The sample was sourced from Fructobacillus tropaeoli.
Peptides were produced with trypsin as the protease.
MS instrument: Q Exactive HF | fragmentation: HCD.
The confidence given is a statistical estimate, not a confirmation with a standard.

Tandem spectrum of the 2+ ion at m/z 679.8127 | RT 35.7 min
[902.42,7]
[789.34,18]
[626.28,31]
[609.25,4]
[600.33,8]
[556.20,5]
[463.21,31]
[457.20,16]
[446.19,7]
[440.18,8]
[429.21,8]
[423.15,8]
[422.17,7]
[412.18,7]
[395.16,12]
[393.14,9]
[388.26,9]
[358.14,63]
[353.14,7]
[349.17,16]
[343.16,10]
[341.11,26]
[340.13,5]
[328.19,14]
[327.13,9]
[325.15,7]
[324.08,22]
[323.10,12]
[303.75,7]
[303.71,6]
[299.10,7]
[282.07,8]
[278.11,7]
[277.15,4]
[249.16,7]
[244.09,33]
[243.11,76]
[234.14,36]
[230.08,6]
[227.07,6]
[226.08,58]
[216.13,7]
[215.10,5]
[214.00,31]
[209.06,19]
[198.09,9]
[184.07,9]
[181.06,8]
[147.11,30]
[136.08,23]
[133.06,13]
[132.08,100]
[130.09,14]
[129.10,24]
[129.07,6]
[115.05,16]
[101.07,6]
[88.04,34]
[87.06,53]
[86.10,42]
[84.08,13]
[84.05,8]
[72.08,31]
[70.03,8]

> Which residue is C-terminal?
Lysine (K)

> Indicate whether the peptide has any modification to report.
No modifications to list.

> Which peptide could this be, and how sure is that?
1. NQDVLYYNDSK - very high, 99%

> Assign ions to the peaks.
y1: 147.11
y2: 234.14
y3: 349.17
y4: 463.21
y5: 626.28
y6: 789.34
b2: 243.11
b3: 358.14
b4: 457.20
y1-H2O: 129.10
y1-NH3: 130.09
y2-H2O: 216.13
y4-NH3: 446.19
y5-NH3: 609.25
b2-NH3: 226.08
b3-H2O: 340.13
b3-NH3: 341.11
b4-NH3: 440.18
a1: 87.06
a4: 429.21
int(DV): 215.10
int(ND): 230.08
int(QD): 244.09
int(LY-CO): 249.16
int(LY): 277.15
int(YN): 278.11
int(YY): 327.13
int(DVL): 328.19
int(QDV): 343.16
int(YYND): 556.20
imm. V: 72.08
imm. Q-NH3: 84.05
imm. K-NH3: 84.08
imm. L/I: 86.10
imm. D: 88.04
imm. Q: 101.07
imm. Y: 136.08

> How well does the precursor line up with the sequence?
Compared with the calculated m/z (679.8148), the error amounts to -3.1 ppm.

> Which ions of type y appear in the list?
y1, y2, y3, y4, y5 and y6.

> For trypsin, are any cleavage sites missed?
Missed cleavages: none.

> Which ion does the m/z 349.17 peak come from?
m/z 349.17, ion y3, the last 3 residues (DSK), charge 1+.